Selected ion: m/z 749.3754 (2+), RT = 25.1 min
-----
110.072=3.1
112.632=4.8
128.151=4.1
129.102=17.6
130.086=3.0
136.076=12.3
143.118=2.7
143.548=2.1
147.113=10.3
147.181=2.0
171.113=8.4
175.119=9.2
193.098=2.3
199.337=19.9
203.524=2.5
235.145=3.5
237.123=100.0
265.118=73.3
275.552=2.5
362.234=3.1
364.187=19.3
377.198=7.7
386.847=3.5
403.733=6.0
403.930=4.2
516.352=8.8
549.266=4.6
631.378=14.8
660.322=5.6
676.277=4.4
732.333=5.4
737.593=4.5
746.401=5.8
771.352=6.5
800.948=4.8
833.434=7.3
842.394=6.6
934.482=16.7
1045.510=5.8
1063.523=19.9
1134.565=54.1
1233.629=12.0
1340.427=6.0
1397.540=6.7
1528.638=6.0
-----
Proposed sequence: TYVAETSDDKLQK
Confidence: confident, 99%
Elemental formula: C64H104N16O25; Calculated monoisotopic mass: 1496.7359 Da; Precursor mass error: +0.3 ppm; Explained intensity: 73%; Bonds covered: 9 of 12; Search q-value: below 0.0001; Precursor neutral mass: 1496.736 Da
Peak identities:
y1-18: 129.102
y1-17: 130.086
imm(Y): 136.076
int(VA-28): 143.118
y1: 147.113
int(VA): 171.113
a2: 237.123
b2: 265.118
b3: 364.187
y4: 516.352
y5: 631.378
y6: 746.401
y7: 833.434
y8: 934.482
y9-18: 1045.510
y9: 1063.523
y10: 1134.565
y11: 1233.629

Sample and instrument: Species: Schistosoma mansoni. Recorded for this sample: material: esophageal fragment; time: adult, 45 days after mouse infection. The proteins were cleaved with trypsin.